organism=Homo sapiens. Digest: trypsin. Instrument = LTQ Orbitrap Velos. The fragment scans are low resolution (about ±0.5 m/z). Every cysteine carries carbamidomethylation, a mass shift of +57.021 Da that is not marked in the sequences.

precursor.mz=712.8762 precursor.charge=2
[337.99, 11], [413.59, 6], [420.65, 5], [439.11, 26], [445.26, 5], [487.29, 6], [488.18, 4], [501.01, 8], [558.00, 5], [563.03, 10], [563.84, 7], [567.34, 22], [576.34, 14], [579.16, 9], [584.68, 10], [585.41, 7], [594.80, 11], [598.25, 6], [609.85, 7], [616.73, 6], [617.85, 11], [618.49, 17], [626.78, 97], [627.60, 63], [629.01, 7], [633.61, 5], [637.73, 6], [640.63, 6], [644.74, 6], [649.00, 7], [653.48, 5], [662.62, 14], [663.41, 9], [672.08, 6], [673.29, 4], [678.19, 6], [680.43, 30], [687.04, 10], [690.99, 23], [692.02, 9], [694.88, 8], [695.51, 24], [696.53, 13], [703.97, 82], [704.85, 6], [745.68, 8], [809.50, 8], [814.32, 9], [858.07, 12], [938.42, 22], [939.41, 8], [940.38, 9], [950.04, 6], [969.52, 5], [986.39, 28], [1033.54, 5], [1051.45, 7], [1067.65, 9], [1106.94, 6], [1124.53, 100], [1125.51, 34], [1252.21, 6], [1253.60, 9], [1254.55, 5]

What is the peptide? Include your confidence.
TAKGEEEIKTYR (confidence 99%)

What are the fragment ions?
y(2) 337.99; y(3) 439.11; y(4) 567.34; y(5) 680.43; y(6) 809.50; y(7) 938.42; y(8) 1067.65; y(9) 1124.53; y(9)++ 563.03; y(10)++ 626.78; y(11)++ 662.62; b(5) 487.29; b(9) 986.39; b(6)-H2O 598.25; b(9)-NH3 969.52; prec-H2O++ 703.97; y(7) 13C 939.41; y(9) 13C 1125.51

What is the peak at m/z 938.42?
m/z 938.42 is labelled y(7), which refers to the last 7 residues (EEIKTYR), charge 1+.

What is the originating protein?
PH-interacting protein (PHIP, Q8WWQ0), residues 741 to 752.

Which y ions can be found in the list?
y2, y3, y4, y5, y6, y7, y8, y9, y10 and y11.